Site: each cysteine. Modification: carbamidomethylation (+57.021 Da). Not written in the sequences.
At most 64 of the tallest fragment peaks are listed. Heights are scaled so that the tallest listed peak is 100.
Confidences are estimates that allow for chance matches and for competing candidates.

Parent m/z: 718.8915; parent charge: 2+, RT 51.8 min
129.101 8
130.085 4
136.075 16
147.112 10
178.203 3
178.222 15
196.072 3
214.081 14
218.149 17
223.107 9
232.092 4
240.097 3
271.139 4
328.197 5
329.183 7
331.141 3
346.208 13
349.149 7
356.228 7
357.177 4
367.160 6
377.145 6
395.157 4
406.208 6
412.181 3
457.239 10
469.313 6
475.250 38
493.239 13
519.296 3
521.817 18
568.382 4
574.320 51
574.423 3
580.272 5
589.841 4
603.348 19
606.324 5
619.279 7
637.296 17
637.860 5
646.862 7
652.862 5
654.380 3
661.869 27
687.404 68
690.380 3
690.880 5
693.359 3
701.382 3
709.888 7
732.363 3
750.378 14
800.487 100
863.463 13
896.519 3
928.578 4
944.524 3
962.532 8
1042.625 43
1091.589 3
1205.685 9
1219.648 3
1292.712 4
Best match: GSSYK(gg)LLVEQAK
Chance of being right: 0.99
Mods: a diglycine remnant of ubiquitin on K5 | Formula: C63H105N17O21 | Calculated mass: 1435.7671 Da | Protein: Dual E2 ubiquitin-conjugating enzyme/E3 ubiquitin-protein ligase BIRC6 (BIRC6, Q9NR09) | Protein positions: 2266-2277 | Organism: Homo sapiens | Observed mass: 1435.768 Da | Residues whose order the peaks leave open: none
Peak identities: 147.112: y1, 218.149: y2, 346.208: y3, 475.250: y4, 574.320: y5, 687.404: y6, 800.487: y7, 1042.625: y8, 521.817: y8²⁺, 1205.685: y9, 603.348: y9²⁺, 1292.712: y10, 646.862: y10²⁺, 690.380: y11²⁺, 232.092: b3, 395.157: b4, 637.296: b5, 750.378: b6, 863.463: b7, 962.532: b8, 129.101: y1-H2O, 130.085: y1-NH3, 328.197: y3-H2O, 329.183: y3-NH3, 457.239: y4-H2O, 637.860: y10-H2O²⁺, 214.081: b3-H2O, 377.145: b4-H2O, 619.279: b5-H2O, 732.363: b6-H2O, 944.524: b8-H2O, 367.160: a4, 709.888: parent-H2O²⁺, 356.228: int K(gg)L, 357.177: int VEQ, 406.208: int YK(gg), 469.313: int K(gg)LL, 493.239: int SYK(gg), 519.296: int YK(gg)L, 568.382: int K(gg)LLV, 580.272: int SSYK(gg), 606.324: int SYK(gg)L, 136.075: immonium Y

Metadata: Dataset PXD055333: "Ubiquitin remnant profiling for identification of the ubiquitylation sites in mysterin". organism=Homo sapiens. Sample conditions: strain: HEK293T; material: cells; genotype: mysterin RING finger and RZ finger mutant (H4014N/H4509A) overexpression; extract: K-ε-GG ubiquitin remnant peptide enrichment. Cleavage enzyme: trypsin. Acquisition: HCD on Orbitrap Fusion Lumos.